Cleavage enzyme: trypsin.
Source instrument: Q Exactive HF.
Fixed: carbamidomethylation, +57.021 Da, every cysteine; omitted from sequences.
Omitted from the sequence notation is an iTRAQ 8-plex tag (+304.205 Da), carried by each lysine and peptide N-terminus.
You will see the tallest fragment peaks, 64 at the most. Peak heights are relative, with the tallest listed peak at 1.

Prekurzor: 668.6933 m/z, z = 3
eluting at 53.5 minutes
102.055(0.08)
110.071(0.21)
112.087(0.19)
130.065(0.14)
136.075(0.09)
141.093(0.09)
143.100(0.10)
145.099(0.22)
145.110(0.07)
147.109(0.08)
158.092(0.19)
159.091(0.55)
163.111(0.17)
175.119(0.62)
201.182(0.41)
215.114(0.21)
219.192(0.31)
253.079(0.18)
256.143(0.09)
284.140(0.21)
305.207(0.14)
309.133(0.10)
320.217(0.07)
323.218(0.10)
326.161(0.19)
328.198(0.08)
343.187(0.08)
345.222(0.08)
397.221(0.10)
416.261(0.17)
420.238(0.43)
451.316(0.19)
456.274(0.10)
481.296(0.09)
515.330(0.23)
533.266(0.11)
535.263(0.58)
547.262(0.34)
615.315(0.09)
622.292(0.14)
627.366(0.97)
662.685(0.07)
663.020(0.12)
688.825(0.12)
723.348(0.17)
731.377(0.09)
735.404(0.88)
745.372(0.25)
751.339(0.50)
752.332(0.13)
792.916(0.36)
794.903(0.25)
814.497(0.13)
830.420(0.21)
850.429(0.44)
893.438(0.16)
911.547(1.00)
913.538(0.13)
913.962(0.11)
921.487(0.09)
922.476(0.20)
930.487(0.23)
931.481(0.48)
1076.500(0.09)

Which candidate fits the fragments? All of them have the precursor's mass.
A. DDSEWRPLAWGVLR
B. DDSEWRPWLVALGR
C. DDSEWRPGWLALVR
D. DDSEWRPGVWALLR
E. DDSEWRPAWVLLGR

It's B: DDSEWRPWLVALGR. b and y ions matched in the spectrum: 12 for A, 19 for B, 12 for C, 12 for D and 14 for E.

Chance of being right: 99%
Explained peaks: 175.119 (y_1), 345.222 (y_3), 416.261 (y_4), 515.330 (y_5), 814.497 (y_7), 911.547 (y_8), 456.274 (y_8^2), 627.366 (y_10^2), 735.404 (y_12^2), 792.916 (y_13^2), 420.238 (b_1), 535.263 (b_2), 622.292 (b_3), 751.339 (b_4), 547.262 (b_6^2), 688.825 (b_8^2), 745.372 (b_9^2), 794.903 (b_10^2), 830.420 (b_11^2), 158.092 (y_1-NH3), 215.114 (y_2-NH3), 328.198 (y_3-NH3), 1076.500 (b_6-NH3), 723.348 (a_4), 662.685 (precursor-H2O^3), 663.020 (precursor-NH3^3), 256.143 (internal PW-CO), 284.140 (internal PW), 343.187 (internal WR), 397.221 (internal PWL), 102.055 (imm(E)), 112.087 (imm(R-NH3)), 159.091 (imm(W))